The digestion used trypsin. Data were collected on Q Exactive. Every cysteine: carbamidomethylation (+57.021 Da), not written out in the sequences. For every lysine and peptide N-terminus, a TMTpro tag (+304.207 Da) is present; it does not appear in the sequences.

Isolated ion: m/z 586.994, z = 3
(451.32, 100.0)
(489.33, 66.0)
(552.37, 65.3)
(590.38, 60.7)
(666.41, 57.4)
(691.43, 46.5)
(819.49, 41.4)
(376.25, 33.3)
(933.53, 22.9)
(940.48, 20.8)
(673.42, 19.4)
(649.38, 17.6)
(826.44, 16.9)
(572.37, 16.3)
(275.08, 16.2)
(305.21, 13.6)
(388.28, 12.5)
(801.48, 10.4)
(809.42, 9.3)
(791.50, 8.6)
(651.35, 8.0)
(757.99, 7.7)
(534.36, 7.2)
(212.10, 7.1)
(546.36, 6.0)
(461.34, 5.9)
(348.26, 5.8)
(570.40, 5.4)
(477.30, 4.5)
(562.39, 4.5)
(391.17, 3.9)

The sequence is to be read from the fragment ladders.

Since the precursor at m/z 586.994 has charge 3+, its neutral mass is 1757.960 Da.

y ions in order from the C-terminus, measured from water plus a proton (19.018):
y1 451.32: +432.30 = K(+304.21)
y2 552.37: +101.05 = T
y3 666.41: +114.04 = N
y4 826.44: +160.03 = C(+57.02)
y5 940.48: +114.04 = N
Delta (MH+ - last y): 818.49 = an unresolved gap

The b series goes from the N-terminus, and its starting value is a proton (1.007):
b1 376.25: +375.24 = A with the terminal +304.21
b2 489.33: +113.08 = L/I
b3 590.38: +101.05 = T
b4 691.43: +101.05 = T
b5 819.49: +128.06 = Q
b6 933.53: +114.04 = N

Sequence matched: AITTQNCNTK (theoretical mass 1757.959 Da). The masses do not tell L from I, so that choice is not read from the ladders.

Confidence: 99%
Matched peaks: 275.08 internal NC, 305.21 whole tag, 348.26 a(1)+, 376.25 b(1)+, 451.32 y(1)+, 461.34 a(2)+, 489.33 b(2)+, 534.36 y(2)-H2O+, 552.37 y(2)+, 562.39 a(3)+, 572.37 b(3)-H2O+, 590.38 b(3)+, 649.38 y(3)-NH3+, 666.41 y(3)+, 673.42 b(4)-H2O+, 691.43 b(4)+, 791.50 a(5)+, 801.48 b(5)-H2O+, 809.42 y(4)-NH3+, 819.49 b(5)+, 826.44 y(4)+, 933.53 b(6)+, 940.48 y(5)+